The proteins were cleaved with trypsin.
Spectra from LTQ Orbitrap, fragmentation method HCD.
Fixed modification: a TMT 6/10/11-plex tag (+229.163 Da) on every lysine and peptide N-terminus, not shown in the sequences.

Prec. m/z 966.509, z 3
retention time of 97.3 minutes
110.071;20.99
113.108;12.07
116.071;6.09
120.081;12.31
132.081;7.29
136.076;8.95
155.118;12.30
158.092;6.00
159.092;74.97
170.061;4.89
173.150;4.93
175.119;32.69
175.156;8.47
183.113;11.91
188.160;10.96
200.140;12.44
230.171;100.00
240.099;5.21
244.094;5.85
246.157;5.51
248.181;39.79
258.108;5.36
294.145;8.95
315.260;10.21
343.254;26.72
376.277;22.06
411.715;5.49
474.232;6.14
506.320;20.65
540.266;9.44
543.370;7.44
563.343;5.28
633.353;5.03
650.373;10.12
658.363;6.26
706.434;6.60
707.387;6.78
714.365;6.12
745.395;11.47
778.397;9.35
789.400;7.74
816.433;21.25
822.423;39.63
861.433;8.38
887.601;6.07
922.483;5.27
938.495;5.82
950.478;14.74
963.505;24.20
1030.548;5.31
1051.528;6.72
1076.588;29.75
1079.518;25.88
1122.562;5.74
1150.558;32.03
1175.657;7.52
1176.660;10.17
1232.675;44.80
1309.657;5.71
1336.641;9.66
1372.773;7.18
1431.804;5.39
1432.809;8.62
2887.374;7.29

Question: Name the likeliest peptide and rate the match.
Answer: LYGSGDQEAWQKGVLFASGQNLA
Conf.: 99%
Alternative assignments: -

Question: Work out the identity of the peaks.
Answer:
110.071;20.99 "?"
113.108;12.07 "?"
116.071;6.09 "?"
120.081;12.31 "immonium F"
132.081;7.29 "?"
136.076;8.95 "immonium Y"
155.118;12.30 "?"
158.092;6.00 "?"
159.092;74.97 "immonium W"
170.061;4.89 "?"
173.150;4.93 "?"
175.119;32.69 "?"
175.156;8.47 "?"
183.113;11.91 "?"
188.160;10.96 "?"
200.140;12.44 "?"
230.171;100.00 "tag ion"
240.099;5.21 "?"
244.094;5.85 "?"
246.157;5.51 "?"
248.181;39.79 "?"
258.108;5.36 "?"
294.145;8.95 "?"
315.260;10.21 "a1"
343.254;26.72 "b1"
376.277;22.06 "?"
411.715;5.49 "?"
474.232;6.14 "?"
506.320;20.65 "b2"
540.266;9.44 "?"
543.370;7.44 "?"
563.343;5.28 "b3"
633.353;5.03 "?"
650.373;10.12 "b4"
658.363;6.26 "?"
706.434;6.60 "?"
707.387;6.78 "b5"
714.365;6.12 "?"
745.395;11.47 "?"
778.397;9.35 "?"
789.400;7.74 "y8-H2O"
816.433;21.25 "?"
822.423;39.63 "b6"
861.433;8.38 "?"
887.601;6.07 "?"
922.483;5.27 "a7"
938.495;5.82 "?"
950.478;14.74 "b7"
963.505;24.20 "?"
1030.548;5.31 "?"
1051.528;6.72 "a8"
1076.588;29.75 "y11"
1079.518;25.88 "b8"
1122.562;5.74 "a9"
1150.558;32.03 "b9"
1175.657;7.52 "?"
1176.660;10.17 "?"
1232.675;44.80 "?"
1309.657;5.71 "?"
1336.641;9.66 "b10"
1372.773;7.18 "?"
1431.804;5.39 "?"
1432.809;8.62 "?"
2887.374;7.29 "?"

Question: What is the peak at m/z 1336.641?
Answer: It is b10 at m/z 1336.641: the first 10 residues (LYGSGDQEAW), charge 1+.

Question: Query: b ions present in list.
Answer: b1, b2, b3, b4, b5, b6, b7, b8, b9 and b10.

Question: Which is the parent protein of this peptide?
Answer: Cytosol aminopeptidase (LAP3, P28838), residues 177 to 199.

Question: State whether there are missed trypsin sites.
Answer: 1 left uncut: after K12.